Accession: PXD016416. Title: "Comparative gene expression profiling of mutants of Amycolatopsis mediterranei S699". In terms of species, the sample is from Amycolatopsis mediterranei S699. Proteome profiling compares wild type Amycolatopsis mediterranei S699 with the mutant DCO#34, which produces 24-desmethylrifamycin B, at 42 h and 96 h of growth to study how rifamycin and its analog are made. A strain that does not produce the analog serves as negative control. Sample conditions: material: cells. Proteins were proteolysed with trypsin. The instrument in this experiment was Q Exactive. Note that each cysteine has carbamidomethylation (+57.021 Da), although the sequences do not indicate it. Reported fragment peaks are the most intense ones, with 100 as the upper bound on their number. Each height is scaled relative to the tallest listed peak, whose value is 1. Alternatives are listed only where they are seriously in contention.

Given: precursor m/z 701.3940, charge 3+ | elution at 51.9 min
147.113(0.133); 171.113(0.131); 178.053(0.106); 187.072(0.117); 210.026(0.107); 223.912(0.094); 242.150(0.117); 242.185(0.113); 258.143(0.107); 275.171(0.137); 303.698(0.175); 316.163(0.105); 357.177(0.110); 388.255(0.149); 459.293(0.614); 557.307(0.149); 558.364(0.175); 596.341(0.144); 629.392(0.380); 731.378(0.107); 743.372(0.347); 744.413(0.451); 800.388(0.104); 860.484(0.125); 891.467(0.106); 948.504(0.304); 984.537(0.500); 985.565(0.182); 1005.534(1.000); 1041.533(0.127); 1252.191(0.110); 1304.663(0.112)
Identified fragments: 147.113: y1 +K | 275.171: y2 +Q | 388.255: y3 +L | 459.293: y4 +A | 558.364: y5 +V | 629.392: y6 +A | 744.413: y7 +D | 948.504: y9 +GF | 1005.534: y10 +G | 1304.663: y13 +GEL | 242.185: b2 +LK | 984.537: b10 | 258.143: y2-17 | 171.113: internal-GI | 187.072: internal-GE | 242.150: internal-LQ | 316.163: internal-PAF | 357.177: internal-GIGE | 557.307: internal-PAFAGI
Sequences that fit:
- LKPAFAGIGELGGFDAVALQK, 0.99
Modified residues: none; Calculated monoisotopic mass: 2101.1572 Da; Mass error: +1.4 ppm; Bond coverage: 12 of 20; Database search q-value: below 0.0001; Source protein: Acetyl-CoA C-acetyltransferase (RAM_40565, A0A9R0P5D6); Taxon: Amycolatopsis mediterranei; Precursor neutral mass: 2101.160 Da; Residues whose order the peaks leave open: L1-K2, P3-I8, G9-E10, G13-F14